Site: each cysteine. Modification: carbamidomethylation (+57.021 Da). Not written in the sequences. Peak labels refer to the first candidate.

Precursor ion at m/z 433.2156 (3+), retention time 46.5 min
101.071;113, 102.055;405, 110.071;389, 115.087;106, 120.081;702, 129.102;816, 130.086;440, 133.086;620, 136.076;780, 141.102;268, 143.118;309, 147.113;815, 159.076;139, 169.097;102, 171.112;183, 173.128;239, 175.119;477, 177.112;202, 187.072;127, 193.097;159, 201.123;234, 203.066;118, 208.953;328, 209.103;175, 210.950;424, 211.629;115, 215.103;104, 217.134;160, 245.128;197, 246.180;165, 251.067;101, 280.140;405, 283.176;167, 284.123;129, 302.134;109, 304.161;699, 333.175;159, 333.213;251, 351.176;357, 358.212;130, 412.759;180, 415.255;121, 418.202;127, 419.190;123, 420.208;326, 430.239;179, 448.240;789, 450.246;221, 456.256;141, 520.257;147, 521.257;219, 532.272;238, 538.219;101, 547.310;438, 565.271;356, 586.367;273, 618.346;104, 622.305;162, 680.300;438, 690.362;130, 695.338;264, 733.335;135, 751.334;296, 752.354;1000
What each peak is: 110.071 [H immonium], 115.087 [a2+], 129.102 [y1-H2O+], 130.086 [y1-NH3+], 147.113 [y1+], 246.180 [y2+], 280.140 [b3+], 284.123 [VDS-H2O internal], 302.134 [VDS internal], 333.213 [y3+], 351.176 [b4+], 448.240 [y4+], 450.246 [b5+], 547.310 [y5+], 565.271 [b6+], 618.346 [y6+], 680.300 [b7+], 751.334 [b8+]
ID: AAHAVDDAVDSVK
Confidence in the match: almost certain
PTMs: none
Precursor mass error: -4.6 ppm
Matched intensity: 36%
Backbone bonds with an ion: 10 of 12
Protein's organism: Chlorella vulgaris

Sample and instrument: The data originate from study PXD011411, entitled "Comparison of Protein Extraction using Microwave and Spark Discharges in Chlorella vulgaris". Sample from Chlorella vulgaris. The sample: material: whole cells; treatment: spark discharge; extract: pellet; time: directly processed. The peptides come from proteins digested with trypsin. Instrument and fragmentation method: Q Exactive, HCD.